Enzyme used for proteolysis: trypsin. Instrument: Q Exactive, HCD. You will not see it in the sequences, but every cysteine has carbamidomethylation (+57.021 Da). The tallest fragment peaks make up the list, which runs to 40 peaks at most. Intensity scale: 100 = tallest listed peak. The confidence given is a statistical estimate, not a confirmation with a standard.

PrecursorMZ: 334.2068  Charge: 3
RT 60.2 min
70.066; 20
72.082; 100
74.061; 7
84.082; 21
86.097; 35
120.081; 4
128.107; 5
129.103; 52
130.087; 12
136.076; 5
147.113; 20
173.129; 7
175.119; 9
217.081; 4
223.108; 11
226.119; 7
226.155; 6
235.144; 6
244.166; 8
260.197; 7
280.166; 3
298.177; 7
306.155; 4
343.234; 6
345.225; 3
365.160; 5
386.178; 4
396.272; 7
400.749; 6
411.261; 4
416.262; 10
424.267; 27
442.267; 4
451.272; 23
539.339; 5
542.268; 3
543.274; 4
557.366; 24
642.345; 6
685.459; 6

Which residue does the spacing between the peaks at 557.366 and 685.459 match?
They sit 128.093 apart, and that matches lysine (K) (residue mass 128.095).

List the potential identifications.
VTDKPSIIK
Match confidence: 99%
Also possible: -

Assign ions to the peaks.
147.113 → y1
74.061 → y1^2
260.197 → y2
557.366 → y5
685.459 → y6
343.234 → y6^2
400.749 → y7^2
451.272 → y8^2
129.103 → y1-18
130.087 → y1-17
442.267 → y8-18^2
306.155 → b6-17^2
173.129 → a2
217.081 → internal-TD
226.155 → internal-KP
280.166 → internal-PSI-18
298.177 → internal-PSI
411.261 → internal-PSII
70.066 → immonium P
72.082 → immonium V
84.082 → immonium K-17
86.097 → immonium L/I

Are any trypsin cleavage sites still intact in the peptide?
None.

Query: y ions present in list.
y1, y2, y5, y6, y7 and y8.